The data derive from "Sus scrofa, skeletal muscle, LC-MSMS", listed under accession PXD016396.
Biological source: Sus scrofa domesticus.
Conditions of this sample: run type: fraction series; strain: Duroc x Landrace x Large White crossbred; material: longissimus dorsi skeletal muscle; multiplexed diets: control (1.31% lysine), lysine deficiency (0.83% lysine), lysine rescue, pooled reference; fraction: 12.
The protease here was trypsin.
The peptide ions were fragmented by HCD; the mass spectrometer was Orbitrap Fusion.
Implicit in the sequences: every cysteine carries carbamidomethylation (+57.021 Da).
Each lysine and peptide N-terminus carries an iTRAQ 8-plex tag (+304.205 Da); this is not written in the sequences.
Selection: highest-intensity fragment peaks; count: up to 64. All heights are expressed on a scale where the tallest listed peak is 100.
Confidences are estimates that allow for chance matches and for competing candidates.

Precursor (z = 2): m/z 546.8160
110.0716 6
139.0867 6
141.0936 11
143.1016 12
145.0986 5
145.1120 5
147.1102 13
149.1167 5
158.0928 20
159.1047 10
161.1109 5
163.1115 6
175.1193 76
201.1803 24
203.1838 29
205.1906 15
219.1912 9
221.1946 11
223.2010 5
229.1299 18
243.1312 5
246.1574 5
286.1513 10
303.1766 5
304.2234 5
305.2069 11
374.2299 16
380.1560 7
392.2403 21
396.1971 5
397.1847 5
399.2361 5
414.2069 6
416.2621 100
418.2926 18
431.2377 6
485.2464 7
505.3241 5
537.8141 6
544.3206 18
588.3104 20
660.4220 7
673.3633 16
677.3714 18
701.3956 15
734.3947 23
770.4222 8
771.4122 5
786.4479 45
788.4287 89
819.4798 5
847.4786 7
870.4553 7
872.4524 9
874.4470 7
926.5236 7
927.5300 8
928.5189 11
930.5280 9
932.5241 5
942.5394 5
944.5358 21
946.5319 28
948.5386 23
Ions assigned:
416.26	y4
175.12	y1
392.24	b1
588.31	y6
158.09	y1-NH3
229.13	y2-NH3
677.37	b4
701.40	y7
286.15	y3-NH3
847.48	b6
537.81	parent-H2O(2+)
246.16	y2
505.32	b2
399.24	y4-NH3
303.18	y3
Top hit: SIGDLGAR
Estimated confidence: very high
Modifications: only the fixed ones; Chemical formula: C39[13C]7H81N14[15N]O15; Calculated mass: 1091.6242 Da; Precursor error: -6.2 ppm; Bonds covered: 6 of 7; Precursor neutral mass: 1091.617 Da; Residues whose order the peaks leave open: G3-D4